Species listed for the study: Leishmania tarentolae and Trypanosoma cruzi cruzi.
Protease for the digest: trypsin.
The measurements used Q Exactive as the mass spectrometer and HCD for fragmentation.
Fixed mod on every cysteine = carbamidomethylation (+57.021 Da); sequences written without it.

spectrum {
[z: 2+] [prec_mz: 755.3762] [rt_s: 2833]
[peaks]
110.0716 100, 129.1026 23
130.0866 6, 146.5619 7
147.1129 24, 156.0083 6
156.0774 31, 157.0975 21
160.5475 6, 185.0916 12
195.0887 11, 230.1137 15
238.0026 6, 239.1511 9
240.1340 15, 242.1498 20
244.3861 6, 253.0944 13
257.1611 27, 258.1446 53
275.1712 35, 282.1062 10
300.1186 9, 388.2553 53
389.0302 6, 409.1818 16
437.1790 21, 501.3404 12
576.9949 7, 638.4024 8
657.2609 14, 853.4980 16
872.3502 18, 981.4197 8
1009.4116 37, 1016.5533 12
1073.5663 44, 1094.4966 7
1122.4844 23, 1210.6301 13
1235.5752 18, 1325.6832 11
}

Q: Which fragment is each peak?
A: Imm-H (110.07), y1-H2O (129.10), y1-NH3 (130.09), y1 (147.11), a2 (157.10), b2 (185.09), HG internal (195.09), LQ internal (242.15), DH internal (253.09), y2-H2O (257.16), y2-NH3 (258.14), y2 (275.17), b3-H2O (282.11), b3 (300.12), y3 (388.26), a4 (409.18), b4 (437.18), y4 (501.34), y5 (638.40), b6 (657.26), y7 (853.50), b8 (872.35), a9 (981.42), b9 (1009.41), y8 (1016.55), y9 (1073.57), a10 (1094.50), b10 (1122.48), y10 (1210.63), b11 (1235.58)

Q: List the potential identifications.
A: SPDHGYSQHILQK (99%)

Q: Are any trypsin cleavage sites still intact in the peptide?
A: No missed sites.

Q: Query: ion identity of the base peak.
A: The m/z 110.0716 peak is Imm-H, meaning the immonium ion of histidine.

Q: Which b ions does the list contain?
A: b2, b3, b4, b6, b8, b9, b10 and b11.